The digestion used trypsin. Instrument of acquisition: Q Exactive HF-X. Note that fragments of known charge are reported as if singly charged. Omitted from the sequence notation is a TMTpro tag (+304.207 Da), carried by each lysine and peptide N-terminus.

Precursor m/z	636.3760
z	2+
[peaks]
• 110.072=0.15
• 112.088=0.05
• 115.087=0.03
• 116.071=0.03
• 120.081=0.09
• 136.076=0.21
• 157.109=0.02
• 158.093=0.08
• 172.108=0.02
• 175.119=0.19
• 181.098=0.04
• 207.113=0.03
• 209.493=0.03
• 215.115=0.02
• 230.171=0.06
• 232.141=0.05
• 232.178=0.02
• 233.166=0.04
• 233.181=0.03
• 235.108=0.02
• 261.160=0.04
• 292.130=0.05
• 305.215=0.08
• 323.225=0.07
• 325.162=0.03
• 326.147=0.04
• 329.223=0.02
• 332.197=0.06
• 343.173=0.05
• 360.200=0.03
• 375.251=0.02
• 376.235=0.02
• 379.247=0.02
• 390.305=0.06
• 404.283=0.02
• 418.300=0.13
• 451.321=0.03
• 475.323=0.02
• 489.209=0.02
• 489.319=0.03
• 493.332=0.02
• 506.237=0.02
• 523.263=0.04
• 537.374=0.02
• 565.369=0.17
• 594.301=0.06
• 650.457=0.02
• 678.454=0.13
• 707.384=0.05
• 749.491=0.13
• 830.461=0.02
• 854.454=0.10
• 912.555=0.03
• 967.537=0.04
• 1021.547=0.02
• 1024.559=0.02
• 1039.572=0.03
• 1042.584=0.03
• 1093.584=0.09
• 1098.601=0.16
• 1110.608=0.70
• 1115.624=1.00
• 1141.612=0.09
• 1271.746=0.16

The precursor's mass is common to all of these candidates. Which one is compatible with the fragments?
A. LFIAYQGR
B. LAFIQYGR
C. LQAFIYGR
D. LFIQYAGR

A. Tally of matched b and y ions: 12 for A, 6 for B, 4 for C and 8 for D.

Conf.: 0.99
Fragment ions: y1 = 175.12, y2 = 232.14, y3 = 360.20, y4 = 523.26, y5 = 594.30, y6 = 707.38, y7 = 854.45, b1 = 418.30, b2 = 565.37, b3 = 678.45, b4 = 749.49, b5 = 912.56, y1-H2O = 157.11, y1-NH3 = 158.09, y2-NH3 = 215.12, y3-NH3 = 343.17, y4-NH3 = 506.24, a1 = 390.31, a2 = 537.37, a3 = 650.46, precursor = 1271.75, FIA internal = 332.20, R-NH3 immonium = 112.09, F immonium = 120.08, Y immonium = 136.08, cleaved tag = 305.22